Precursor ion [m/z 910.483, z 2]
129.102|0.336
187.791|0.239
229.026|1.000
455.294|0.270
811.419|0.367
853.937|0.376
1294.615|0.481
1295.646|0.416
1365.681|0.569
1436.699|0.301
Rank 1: KALAAAGYDVEKNNSRI
Reliability: about even
Precursor neutral mass: 1818.951 Da
Fragment assignments: 455.294 b5 | 1294.615 y11 | 1365.681 y12 | 1436.699 y13

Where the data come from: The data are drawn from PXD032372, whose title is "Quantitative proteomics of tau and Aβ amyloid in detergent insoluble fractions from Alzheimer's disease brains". The sample material stems from Homo sapiens. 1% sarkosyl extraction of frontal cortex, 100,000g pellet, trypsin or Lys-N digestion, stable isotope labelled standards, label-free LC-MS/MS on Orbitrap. Proteolysis: Lys-N. The fragmentation method was HCD, and the measurements were made on Orbitrap Eclipse.